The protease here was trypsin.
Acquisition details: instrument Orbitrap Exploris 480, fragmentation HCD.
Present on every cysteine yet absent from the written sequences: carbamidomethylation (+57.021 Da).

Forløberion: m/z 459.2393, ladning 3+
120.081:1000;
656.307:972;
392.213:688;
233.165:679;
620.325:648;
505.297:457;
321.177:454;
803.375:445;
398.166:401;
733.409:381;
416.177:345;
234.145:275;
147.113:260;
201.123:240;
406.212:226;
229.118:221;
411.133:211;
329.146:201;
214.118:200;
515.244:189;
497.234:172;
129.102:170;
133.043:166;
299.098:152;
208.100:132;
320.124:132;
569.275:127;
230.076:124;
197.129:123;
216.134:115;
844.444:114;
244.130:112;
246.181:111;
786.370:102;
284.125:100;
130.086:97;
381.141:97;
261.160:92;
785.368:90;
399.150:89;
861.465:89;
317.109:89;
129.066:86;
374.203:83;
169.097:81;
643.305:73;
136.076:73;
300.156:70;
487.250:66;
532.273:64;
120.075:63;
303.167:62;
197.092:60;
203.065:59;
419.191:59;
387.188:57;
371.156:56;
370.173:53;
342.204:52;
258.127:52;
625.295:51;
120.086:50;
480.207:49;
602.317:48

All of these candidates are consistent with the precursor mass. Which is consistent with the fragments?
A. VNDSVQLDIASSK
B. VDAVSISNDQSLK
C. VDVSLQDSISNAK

The answer is VNDSVQLDIASSK, option A. b and y ions that find a matching peak: 13 for A, 1 for B and 1 for C.

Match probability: 0.99
Interpreted peaks: 129.102 -> y1-H2O, 130.086 -> y1-NH3, 147.113 -> y1, 197.092 -> b2-NH3, 201.123 -> int LD-CO, 203.065 -> int DS, 214.118 -> b2, 216.134 -> y2-H2O, 229.118 -> int LD, 230.076 -> int ND, 234.145 -> y2, 299.098 -> int NDS-H2O, 300.156 -> int DIA, 303.167 -> y3-H2O, 317.109 -> int NDS, 321.177 -> y3, 329.146 -> b3, 342.204 -> int LDI, 374.203 -> y4-H2O, 387.188 -> int DIAS, 392.213 -> y4, 398.166 -> b4-H2O, 399.150 -> b4-NH3, 416.177 -> b4, 487.250 -> a5, 497.234 -> b5-H2O, 505.297 -> y5, 515.244 -> b5, 602.317 -> y6-H2O, 620.325 -> y6, 625.295 -> b6-H2O, 643.305 -> b6, 733.409 -> y7, 844.444 -> y8-NH3, 861.465 -> y8